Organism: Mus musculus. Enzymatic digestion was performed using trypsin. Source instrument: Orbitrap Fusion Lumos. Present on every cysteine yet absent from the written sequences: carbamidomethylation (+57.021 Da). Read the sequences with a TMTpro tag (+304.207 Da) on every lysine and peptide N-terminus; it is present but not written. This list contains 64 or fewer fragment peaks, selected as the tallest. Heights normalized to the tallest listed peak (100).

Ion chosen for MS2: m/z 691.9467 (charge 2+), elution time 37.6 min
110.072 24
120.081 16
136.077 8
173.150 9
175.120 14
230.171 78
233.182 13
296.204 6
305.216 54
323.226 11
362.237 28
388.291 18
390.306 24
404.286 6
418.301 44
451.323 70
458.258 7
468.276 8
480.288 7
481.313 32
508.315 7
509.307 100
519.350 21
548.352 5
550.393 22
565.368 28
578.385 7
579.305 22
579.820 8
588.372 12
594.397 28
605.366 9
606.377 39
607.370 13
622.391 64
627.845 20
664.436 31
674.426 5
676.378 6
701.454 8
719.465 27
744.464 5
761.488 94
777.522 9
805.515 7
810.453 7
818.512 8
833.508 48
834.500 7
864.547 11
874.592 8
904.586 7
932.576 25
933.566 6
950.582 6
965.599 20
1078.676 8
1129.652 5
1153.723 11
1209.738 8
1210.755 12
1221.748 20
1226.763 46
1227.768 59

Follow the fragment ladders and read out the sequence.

Converting the precursor at m/z 691.9467 (2+) to neutral mass gives 1381.879 Da.

y series read C-terminus first; origin at water plus a proton (19.018):
y1 451.323: +432.305 = K(+304.21)
y2 550.393: +99.070 = V
y3 664.436: +114.043 = N
y4 777.522: +113.086 = L/I
y5 864.547: +87.025 = S
y6 965.599: +101.052 = T
From the final y ion to the whole peptide (MH+): 417.29 = L/I with the terminal +304.21

b series, reading in from the N-terminus, initial value a proton (1.007):
b1 418.301: +417.294 = L/I with the terminal +304.21
b2 519.350: +101.049 = T
b3 606.377: +87.027 = S
b4 719.465: +113.088 = L/I
b5 833.508: +114.043 = N
b6 932.576: +99.068 = V
From the final b ion to the whole peptide (MH+ minus water): 432.30 = K(+304.21)

LTSLNVK is the matched peptide, and its calculated mass is 1381.879 Da. The mass differences alone cannot distinguish L from I.

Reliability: 99%
Labelled peaks:
451.323: y1
305.216: tag ion
833.508: b5
418.301: b1
606.377: b3
664.436: y3
719.465: b4
932.576: b6
390.306: a1
550.393: y2
519.350: b2
965.599: y6
588.372: b3-H2O
864.547: y5
777.522: y4
701.454: b4-H2O
904.586: a6
805.515: a5
578.385: a3